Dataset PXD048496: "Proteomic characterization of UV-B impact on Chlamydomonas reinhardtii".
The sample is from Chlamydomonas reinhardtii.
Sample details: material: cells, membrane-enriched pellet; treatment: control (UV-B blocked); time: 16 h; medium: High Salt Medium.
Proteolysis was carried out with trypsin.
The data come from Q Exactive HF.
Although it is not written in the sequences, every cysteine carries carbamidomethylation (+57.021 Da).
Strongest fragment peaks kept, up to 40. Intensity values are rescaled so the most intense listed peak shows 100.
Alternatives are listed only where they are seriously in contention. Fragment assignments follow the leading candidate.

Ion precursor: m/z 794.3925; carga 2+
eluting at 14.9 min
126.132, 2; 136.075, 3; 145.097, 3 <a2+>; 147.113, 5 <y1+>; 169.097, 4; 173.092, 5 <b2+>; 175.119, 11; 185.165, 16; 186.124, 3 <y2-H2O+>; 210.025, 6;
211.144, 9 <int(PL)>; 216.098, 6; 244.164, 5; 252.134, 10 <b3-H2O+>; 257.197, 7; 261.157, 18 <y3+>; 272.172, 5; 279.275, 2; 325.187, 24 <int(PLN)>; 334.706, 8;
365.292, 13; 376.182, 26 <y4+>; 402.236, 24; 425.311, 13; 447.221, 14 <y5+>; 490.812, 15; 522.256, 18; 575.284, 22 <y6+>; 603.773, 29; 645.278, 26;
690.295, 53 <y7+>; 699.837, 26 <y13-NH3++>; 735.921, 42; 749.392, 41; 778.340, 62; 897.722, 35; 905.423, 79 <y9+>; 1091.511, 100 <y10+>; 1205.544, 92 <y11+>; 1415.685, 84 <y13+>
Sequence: ATPLNWSKDQAN(+0.98)GGK, 0.99
PTMs: deamidation on N12
Bond coverage: 10 of 14
Observed mass: 1586.770 Da
Stretches of unproven order: A1-T2, P3-L4, S7-K8